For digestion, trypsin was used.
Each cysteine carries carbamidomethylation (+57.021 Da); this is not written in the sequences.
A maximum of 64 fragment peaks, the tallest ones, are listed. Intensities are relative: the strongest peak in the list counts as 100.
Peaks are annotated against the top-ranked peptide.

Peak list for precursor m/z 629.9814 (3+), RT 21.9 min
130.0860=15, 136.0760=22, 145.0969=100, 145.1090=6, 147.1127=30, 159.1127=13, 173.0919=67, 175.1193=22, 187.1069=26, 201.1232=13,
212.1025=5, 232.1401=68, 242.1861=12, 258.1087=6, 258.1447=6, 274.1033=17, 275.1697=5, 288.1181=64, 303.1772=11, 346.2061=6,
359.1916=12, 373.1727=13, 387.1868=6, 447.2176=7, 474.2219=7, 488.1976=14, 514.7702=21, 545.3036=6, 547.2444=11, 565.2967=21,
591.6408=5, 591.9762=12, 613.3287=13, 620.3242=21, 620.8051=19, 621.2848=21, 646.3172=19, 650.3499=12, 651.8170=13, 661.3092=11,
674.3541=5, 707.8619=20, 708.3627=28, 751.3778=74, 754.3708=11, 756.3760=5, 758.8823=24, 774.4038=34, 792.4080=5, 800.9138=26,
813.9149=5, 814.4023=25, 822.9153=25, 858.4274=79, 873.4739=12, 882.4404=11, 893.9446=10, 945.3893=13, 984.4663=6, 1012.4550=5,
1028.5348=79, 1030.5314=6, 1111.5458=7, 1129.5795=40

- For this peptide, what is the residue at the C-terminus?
  K, that is, lysine.

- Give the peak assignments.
  147.1127 = y1, 275.1697 = y2, 346.2061 = y3, 545.3036 = y5, 674.3541 = y6, 1028.5348 = y9, 514.7702 = y9^2, 1129.5795 = y10, 565.2967 = y10^2, 650.3499 = y12^2, 707.8619 = y13^2, 751.3778 = y14^2, 800.9138 = y15^2, 858.4274 = y16^2, 893.9446 = y17^2, 173.0919 = b2, 288.1181 = b3, 387.1868 = b4, 474.2219 = b5, 130.0860 = y1-17, 258.1447 = y2-17, 792.4080 = y15-17^2, 145.0969 = a2, 359.1916 = a4, 159.1127 = VS-28 internal, 187.1069 = VS internal, 201.1232 = VT internal, 258.1087 = EQ internal, 274.1033 = SDA internal, 373.1727 = ADVS internal, 708.3627 = y13^2 13C

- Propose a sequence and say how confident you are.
  TADVSDAVTPEKEQAAQK 0.99

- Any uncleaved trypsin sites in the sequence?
  1, on the C-terminal side of K12.